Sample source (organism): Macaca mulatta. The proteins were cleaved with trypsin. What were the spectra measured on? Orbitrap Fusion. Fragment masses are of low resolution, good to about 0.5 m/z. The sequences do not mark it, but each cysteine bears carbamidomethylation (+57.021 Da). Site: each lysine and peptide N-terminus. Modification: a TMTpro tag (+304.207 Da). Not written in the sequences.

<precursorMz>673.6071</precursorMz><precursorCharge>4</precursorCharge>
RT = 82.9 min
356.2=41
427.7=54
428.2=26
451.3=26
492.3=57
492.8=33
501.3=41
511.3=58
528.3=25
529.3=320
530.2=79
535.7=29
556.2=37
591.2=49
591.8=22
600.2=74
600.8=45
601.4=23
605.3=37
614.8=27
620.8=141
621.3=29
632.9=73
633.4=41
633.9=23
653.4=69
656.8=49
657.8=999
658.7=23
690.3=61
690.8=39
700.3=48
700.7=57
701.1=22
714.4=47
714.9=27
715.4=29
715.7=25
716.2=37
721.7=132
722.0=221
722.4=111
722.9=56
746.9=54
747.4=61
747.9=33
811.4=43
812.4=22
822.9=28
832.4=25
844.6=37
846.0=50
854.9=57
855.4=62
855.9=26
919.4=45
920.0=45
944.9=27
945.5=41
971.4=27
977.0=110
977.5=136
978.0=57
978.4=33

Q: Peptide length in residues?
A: Residues: 17.

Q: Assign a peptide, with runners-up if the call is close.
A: SHPLDESEIDKYLYAM[Oxidation]R (confidence 0.99)

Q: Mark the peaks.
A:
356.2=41 n/a
427.7=54 n/a
428.2=26 n/a
451.3=26 n/a
492.3=57 n/a
492.8=33 n/a
501.3=41 a_2
511.3=58 n/a
528.3=25 n/a
529.3=320 b_2
530.2=79 b_2 M+1
535.7=29 n/a
556.2=37 y_4
591.2=49 n/a
591.8=22 n/a
600.2=74 n/a
600.8=45 n/a
601.4=23 n/a
605.3=37 n/a
614.8=27 n/a
620.8=141 b_11^3+
621.3=29 n/a
632.9=73 n/a
633.4=41 n/a
633.9=23 n/a
653.4=69 n/a
656.8=49 n/a
657.8=999 n/a
658.7=23 n/a
690.3=61 n/a
690.8=39 n/a
700.3=48 n/a
700.7=57 n/a
701.1=22 n/a
714.4=47 n/a
714.9=27 n/a
715.4=29 n/a
715.7=25 n/a
716.2=37 n/a
721.7=132 n/a
722.0=221 y_15^3+
722.4=111 n/a
722.9=56 n/a
746.9=54 n/a
747.4=61 n/a
747.9=33 n/a
811.4=43 n/a
812.4=22 n/a
822.9=28 n/a
832.4=25 y_6
844.6=37 n/a
846.0=50 n/a
854.9=57 n/a
855.4=62 n/a
855.9=26 n/a
919.4=45 n/a
920.0=45 n/a
944.9=27 n/a
945.5=41 n/a
971.4=27 n/a
977.0=110 n/a
977.5=136 y_13^2+
978.0=57 n/a
978.4=33 n/a

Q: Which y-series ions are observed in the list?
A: y4, y6, y13 and y15.